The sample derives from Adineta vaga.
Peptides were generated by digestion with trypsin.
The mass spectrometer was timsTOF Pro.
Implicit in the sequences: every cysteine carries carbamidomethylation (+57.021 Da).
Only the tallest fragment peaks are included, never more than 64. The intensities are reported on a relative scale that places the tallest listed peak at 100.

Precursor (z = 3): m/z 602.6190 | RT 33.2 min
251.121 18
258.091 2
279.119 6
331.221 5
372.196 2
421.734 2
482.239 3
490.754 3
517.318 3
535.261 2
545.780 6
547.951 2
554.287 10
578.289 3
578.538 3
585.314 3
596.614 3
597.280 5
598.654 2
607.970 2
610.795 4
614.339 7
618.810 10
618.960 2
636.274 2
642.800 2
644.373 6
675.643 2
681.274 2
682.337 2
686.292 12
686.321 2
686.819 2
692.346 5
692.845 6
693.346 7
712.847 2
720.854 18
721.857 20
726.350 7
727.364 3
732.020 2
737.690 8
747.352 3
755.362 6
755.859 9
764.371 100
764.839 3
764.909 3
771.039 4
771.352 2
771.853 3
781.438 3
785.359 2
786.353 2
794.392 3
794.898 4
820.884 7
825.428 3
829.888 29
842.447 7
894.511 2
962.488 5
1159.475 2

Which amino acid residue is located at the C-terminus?
R = arginine.

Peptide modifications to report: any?
No reportable modification.

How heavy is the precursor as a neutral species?
The m/z less the proton mass (1.00728), all multiplied by 3, is 1804.835 Da.

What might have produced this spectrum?
FMSGFEQHVEAPDRR
ID confidence: near certain

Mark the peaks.
251.121,a2
279.119,b2
331.221,y2
372.196,y6^2
421.734,y7^2
545.780,y9-17^2
554.287,y9^2
596.614,precursor-18^3
614.339,y5
618.810,y10^2
681.274,b6-18
692.346,y11^2
692.845,y11^2 M+1
693.346,y11^2 M+2
720.854,y12^2
726.350,y6-17
755.362,y13-18^2
755.859,y13-17^2
764.371,y13^2
820.884,y14-18^2
825.428,y7-17
829.888,y14^2
842.447,y7
962.488,y8-17

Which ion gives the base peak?
m/z 764.371 is assigned as y13^2, that is, the last 13 residues (SGFEQHVEAPDRR), charge 2+.